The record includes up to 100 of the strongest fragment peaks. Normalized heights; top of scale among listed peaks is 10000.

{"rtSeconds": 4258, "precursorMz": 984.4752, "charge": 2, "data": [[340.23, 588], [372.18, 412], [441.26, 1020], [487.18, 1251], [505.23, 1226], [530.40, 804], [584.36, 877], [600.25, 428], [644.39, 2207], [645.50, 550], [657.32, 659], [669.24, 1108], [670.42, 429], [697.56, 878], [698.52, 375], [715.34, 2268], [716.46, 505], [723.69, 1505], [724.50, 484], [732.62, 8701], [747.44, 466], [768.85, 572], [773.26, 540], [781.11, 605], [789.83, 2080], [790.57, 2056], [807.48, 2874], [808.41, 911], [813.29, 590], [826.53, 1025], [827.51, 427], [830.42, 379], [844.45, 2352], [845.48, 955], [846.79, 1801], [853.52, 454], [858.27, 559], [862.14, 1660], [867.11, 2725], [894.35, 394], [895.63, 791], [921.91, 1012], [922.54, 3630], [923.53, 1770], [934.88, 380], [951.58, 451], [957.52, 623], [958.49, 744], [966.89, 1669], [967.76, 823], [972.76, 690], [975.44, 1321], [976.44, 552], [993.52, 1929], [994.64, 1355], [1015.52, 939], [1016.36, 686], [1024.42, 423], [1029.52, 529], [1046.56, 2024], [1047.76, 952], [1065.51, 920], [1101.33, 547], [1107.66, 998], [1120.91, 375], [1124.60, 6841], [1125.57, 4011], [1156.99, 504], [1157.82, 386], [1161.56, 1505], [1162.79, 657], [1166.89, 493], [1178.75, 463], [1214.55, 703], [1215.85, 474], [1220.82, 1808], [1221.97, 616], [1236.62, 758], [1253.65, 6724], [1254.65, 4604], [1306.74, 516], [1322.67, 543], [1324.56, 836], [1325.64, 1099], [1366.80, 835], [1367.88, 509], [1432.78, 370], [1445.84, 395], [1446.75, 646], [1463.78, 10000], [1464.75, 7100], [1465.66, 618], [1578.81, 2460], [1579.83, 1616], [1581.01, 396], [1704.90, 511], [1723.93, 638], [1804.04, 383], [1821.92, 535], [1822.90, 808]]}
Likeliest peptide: EFLDPIEMADYNGNLVK, probability 99%
Modifications: none
Chemical formula: C88H134N20O29S
Monoisotopic mass: 1966.9346 Da
Precursor mass error: +0.6 ppm
Bonds covered: 11 of 16
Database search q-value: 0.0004
Order taken from the database: E1-F2, G13-K17
Identified fragments: y5 (530.40) | y6 (644.39) | y7 (807.48) | y8 (922.54) | y9 (993.52) | y10 (1124.60) | y11 (1253.65) | y12 (1366.80) | y13 (1463.78) | y13++ (732.62) | y14 (1578.81) | y14++ (789.83) | y15++ (846.79) | b4 (505.23) | b6 (715.34) | b7 (844.45) | b9 (1046.56) | b10 (1161.56) | b11 (1324.56) | y10-NH3 (1107.66) | y11-NH3 (1236.62) | y13-H2O (1445.84) | y13-NH3 (1446.75) | b3-H2O (372.18) | b4-H2O (487.18) | b5-H2O (584.36) | b7-H2O (826.53) | b8-H2O (957.52) | b8-NH3 (958.49) | b9-NH3 (1029.52) | b11-H2O (1306.74) | b15-H2O (1704.90) | y6 M+1 (645.50) | b6 M+1 (716.46) | y7 M+1 (808.41) | b7-H2O M+1 (827.51) | b7 M+1 (845.48) | y8 M+1 (923.53) | y9 M+1 (994.64) | y10 M+1 (1125.57) | y11 M+1 (1254.65) | y12 M+1 (1367.88) | y13 M+1 (1464.75) | y14 M+1 (1579.83)

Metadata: Experimental condition: run type: fraction series; organism: Methanosaeta and Candidatus Velamenicoccus archaeovorus (enrichment culture); material: cells; medium: methanogenic medium with limonene as carbon source; fraction: gel slice 10. The digestion used trypsin. Instrument: LTQ Orbitrap Velos (fragmentation by CID). Fragment masses are of low resolution, good to about 0.5 m/z.